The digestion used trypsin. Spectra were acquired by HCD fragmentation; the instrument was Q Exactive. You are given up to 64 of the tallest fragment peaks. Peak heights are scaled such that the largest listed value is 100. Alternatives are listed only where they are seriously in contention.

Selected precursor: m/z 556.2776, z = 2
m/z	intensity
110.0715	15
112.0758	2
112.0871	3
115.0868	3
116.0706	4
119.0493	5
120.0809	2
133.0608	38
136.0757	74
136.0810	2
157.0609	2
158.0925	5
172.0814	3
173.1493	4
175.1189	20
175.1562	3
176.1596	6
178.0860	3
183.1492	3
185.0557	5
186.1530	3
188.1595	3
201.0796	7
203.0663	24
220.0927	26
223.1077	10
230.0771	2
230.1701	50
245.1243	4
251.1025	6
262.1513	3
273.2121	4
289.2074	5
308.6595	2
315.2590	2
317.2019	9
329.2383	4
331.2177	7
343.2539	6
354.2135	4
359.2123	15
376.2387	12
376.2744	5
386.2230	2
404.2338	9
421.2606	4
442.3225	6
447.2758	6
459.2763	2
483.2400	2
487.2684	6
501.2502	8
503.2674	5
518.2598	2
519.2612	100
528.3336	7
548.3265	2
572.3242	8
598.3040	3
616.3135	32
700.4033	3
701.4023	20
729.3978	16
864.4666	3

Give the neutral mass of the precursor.
Neutral mass: 1110.541 Da; formula: (m/z − 1.00728) × 2.

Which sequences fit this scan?
[TMT6plex]-SSDPIYSN (prob. 99%)

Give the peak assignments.
y1 = 133.0608 | imm. Y = 136.0757 | y2-NH3 = 203.0663 | y2 = 220.0927 | int. YS-CO = 223.1077 | whole tag = 230.1701 | int. YS = 251.1025 | a1 = 289.2074 | b1 = 317.2019 | a2 = 376.2387 | b2-H2O = 386.2230 | b2 = 404.2338 | b3-H2O = 501.2502 | b3 = 519.2612 | b4-H2O = 598.3040 | b4 = 616.3135 | a5 = 701.4023 | b5 = 729.3978

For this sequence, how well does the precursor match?
The calculated value is m/z 556.2771, and the resulting error is +0.9 ppm.